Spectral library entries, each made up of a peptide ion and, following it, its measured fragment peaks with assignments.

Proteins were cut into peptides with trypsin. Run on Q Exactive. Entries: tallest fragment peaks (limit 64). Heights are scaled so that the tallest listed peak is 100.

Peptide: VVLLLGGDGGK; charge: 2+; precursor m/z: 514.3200
86.101 14
120.086 22
129.106 13 y1-H2O
131.087 6
136.080 25
143.121 10
167.098 10
171.152 11 a2
175.124 12
185.170 8
187.107 7 y2-NH3
187.155 9
197.139 9
198.094 9
199.151 46 b2
199.193 6
201.128 11
204.142 8 y2
215.134 12
221.134 7
226.123 7
235.132 7
243.133 10
246.147 14
249.126 11
261.158 7 y3
266.143 8
269.137 6
273.131 7
286.123 6
290.158 8
297.163 8
310.193 8
312.232 7 b3
320.161 13
332.663 7
345.124 6
363.222 7
372.190 8
376.186 8 y4
382.212 7
405.736 6
406.172 8
413.089 6
427.179 11
433.214 15 y5
443.190 6
475.811 8
490.230 19 y6
490.846 13
492.822 100
502.254 7
510.828 11
532.304 6
555.254 6
566.282 6
585.319 10 y7-H2O
590.343 14
603.317 18 y7
716.403 22 y8
758.425 7
817.462 11
829.482 8 y9
930.554 8
P(correct): 0.99